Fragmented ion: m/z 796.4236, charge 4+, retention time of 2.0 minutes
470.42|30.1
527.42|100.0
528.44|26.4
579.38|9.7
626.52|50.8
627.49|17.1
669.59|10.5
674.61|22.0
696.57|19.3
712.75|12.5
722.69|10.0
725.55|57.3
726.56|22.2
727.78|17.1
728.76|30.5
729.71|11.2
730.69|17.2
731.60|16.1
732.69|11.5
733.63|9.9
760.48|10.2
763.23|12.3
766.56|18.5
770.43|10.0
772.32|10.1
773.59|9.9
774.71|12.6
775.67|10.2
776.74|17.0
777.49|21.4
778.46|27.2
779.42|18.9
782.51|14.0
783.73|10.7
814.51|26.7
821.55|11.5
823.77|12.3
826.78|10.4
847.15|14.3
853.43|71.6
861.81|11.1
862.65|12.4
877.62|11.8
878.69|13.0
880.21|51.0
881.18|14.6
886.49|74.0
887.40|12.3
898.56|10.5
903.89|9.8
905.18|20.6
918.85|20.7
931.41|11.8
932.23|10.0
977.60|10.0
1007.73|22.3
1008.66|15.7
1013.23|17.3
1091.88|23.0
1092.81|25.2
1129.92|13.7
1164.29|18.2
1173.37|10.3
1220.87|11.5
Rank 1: IYDTSSQPLDQVLAQVQQDGASIVVGPLLK [very likely, 90%]
Modifications: none
Molecular formula: C141H232N36O47
Calculated monoisotopic mass: 3181.6871 Da
Bond coverage: 9 of 29
Neutral mass: 3181.665 Da
Order taken from the database: I1-V12, L13-A14, Q15-V16, Q17-A21, P27-K30
Peak assignments: 470.42 [y4] | 527.42 [y5] | 626.52 [y6] | 725.55 [y7] | 826.78 [y16++] | 918.85 [y18++] | 880.21 [b16++] | 1129.92 [b21++] | 1173.37 [b22++] | 777.49 [b7-H2O] | 821.55 [b15-H2O++ or y8-NH3] | 528.44 [y5 isotope] | 627.49 [y6 isotope] | 726.56 [y7 isotope]

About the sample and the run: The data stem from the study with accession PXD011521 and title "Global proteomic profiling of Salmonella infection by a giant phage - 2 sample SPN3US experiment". Peptides were generated by digestion with trypsin. Which instrument? LTQ Orbitrap Velos. Expect fragment mass errors of up to 0.5 m/z.